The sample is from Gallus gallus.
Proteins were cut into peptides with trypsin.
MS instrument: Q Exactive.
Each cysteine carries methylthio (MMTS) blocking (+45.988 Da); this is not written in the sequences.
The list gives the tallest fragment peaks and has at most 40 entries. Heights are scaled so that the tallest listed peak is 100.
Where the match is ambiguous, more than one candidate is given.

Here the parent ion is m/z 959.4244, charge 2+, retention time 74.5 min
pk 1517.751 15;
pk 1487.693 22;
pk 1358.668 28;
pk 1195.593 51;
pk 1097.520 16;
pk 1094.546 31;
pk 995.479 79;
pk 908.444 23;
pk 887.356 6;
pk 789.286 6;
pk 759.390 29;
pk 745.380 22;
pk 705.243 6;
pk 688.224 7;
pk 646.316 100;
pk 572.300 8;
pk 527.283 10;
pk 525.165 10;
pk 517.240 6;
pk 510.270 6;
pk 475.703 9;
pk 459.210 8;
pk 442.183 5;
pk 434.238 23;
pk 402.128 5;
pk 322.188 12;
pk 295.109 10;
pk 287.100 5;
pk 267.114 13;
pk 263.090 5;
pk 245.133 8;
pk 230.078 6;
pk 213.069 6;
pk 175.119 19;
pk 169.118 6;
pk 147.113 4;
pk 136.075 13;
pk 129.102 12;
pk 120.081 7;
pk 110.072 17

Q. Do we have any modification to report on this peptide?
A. No modification to report.

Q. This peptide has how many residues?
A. Length: 18 residues.

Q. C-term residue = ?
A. Arginine, written R.

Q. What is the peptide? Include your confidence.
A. DNGDGTYTVSYVPDTTGR (very strong)

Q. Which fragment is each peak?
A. 175.119 y1 +R, 434.238 y4 +TTG, 646.316 y6 +PD, 745.380 y7 +V, 908.444 y8 +Y, 995.479 y9 +S, 1094.546 y10 +V, 1195.593 y11 +T, 1358.668 y12 +Y, 230.078 b2 +DN, 287.100 b3 +G, 402.128 b4 +D, 705.243 b7-H2O, 136.075 Y immonium

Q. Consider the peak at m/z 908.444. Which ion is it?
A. That peak, m/z 908.444, is y8: the last 8 residues (YVPDTTGR), charge 1+.

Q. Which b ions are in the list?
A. b2, b3 and b4.

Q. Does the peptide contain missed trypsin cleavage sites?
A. None were missed.

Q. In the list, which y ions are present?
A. y1, y4, y6, y7, y8, y9, y10, y11 and y12.